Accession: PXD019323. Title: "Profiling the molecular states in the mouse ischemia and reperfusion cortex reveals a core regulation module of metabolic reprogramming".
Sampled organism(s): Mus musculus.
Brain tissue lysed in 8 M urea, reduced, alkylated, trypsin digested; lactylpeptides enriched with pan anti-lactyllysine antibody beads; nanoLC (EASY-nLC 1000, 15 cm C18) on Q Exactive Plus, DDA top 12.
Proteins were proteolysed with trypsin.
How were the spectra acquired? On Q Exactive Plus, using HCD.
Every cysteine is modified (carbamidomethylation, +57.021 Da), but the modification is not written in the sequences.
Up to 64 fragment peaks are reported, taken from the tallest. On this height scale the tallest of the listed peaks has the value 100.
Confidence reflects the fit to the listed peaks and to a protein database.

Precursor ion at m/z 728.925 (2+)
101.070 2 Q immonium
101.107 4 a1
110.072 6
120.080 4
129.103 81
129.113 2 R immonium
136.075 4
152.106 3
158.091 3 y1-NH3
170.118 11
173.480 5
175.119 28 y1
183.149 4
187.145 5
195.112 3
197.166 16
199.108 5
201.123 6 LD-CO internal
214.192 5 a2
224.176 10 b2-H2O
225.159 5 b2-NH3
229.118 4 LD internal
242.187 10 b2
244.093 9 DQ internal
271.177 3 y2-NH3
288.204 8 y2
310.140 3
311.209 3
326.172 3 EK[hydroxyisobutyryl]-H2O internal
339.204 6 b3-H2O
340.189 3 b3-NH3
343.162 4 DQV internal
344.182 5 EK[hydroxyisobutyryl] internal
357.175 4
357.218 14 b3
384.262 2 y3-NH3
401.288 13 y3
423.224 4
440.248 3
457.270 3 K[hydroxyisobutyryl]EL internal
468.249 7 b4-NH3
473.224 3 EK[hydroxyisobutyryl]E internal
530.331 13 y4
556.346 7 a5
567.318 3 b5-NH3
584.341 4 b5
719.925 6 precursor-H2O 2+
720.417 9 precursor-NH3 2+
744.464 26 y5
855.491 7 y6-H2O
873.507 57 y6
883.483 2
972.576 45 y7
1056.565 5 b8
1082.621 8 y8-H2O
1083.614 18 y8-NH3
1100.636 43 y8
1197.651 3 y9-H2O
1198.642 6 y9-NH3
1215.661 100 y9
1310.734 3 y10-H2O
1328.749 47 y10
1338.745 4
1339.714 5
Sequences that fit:
1) KLDQVEK[hydroxyisobutyryl]ELLR (fairly confident, 90%)
PTMs: hydroxyisobutyrylation on K7
Chemical formula: C64H113N17O21
Calculated mass: 1455.8297 Da
Share of listed intensity explained: 77%
Cleavages seen: 10 of 10
From protein: ATP synthase peripheral stalk subunit OSCP, mitochondrial (Atp5po, Q9DB20)
Residues the ladder does not order: none